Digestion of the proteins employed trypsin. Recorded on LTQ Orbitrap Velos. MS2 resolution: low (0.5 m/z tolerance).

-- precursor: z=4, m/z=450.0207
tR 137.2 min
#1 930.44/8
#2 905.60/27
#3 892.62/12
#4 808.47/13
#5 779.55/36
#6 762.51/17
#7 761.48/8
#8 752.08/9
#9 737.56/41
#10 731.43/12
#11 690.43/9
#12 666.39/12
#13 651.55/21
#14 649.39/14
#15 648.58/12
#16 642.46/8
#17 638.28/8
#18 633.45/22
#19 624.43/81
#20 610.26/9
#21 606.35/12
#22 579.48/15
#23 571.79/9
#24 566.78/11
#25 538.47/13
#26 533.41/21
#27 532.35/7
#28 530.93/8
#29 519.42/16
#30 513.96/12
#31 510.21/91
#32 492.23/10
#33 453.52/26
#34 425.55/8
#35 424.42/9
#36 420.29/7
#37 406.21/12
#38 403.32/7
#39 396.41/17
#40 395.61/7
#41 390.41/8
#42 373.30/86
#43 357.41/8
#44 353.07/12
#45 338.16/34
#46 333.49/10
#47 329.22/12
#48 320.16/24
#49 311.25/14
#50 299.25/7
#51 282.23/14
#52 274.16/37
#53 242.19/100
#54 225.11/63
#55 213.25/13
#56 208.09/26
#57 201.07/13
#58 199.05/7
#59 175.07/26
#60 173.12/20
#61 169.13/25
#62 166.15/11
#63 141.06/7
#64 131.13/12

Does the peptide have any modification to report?
Modifications to report: none.

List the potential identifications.
- IQSIHSLLPALNHVVR	99%

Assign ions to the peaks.
- 175.07: y1
- 225.11: b2-NH3
- 242.19: b2
- 274.16: y2
- 311.25: b3-H2O
- 329.22: b3
- 373.30: y3
- 390.41: b7++
- 453.52: y8++
- 510.21: y4 or y9++
- 530.93: b10++
- 566.78: y10++
- 579.48: b5
- 606.35: y5-H2O
- 610.26: y11++
- 624.43: y5
- 649.39: b6-NH3
- 666.39: b6
- 737.56: y6
- 761.48: b7-H2O
- 762.51: b14++ or b7-NH3
- 779.55: b7
- 808.47: y7
- 892.62: b8
- 905.60: y8

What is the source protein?
Chaperonin HSP60, mitochondrial (CGC20_28895, A0A3Q8IVZ2), residues 234 to 249.

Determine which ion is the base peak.
The signal at m/z 242.19 is annotated b2: the first 2 residues (IQ), charge 1+.

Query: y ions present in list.
y1, y2, y3, y5, y6, y7, y8, y10 and y11.

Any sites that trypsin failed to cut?
None.